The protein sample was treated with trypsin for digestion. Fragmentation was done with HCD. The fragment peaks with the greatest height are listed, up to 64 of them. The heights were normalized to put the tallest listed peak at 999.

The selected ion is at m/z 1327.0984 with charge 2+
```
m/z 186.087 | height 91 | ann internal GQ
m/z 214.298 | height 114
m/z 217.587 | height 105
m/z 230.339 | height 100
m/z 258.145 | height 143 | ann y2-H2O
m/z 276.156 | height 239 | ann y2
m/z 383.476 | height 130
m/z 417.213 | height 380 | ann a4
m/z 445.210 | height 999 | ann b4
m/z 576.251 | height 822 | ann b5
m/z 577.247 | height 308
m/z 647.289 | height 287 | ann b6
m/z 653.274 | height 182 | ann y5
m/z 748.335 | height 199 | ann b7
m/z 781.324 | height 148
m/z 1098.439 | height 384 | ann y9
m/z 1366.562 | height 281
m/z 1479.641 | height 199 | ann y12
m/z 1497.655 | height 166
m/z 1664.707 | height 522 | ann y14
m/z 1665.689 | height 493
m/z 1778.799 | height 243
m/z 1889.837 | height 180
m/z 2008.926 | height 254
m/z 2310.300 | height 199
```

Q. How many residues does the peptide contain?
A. 23 amino acid residues.

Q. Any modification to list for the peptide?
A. Yes, it carries cyclisation to pyroglutamate on the N-terminus.

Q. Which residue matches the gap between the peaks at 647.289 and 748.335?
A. The residue matching the gap of 101.046 is threonine (T), residue mass 101.048.

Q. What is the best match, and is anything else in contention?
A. [Gln->pyro-Glu]-QGYIMATQIGQIMHGMEQDFDEK
Confidence: 0.99
Could also be: none

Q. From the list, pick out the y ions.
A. y2, y5, y9, y12 and y14.

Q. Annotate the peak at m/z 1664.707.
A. m/z 1664.707 corresponds to y14, i.e. the last 14 residues (GQIMHGMEQDFDEK), charge 1+.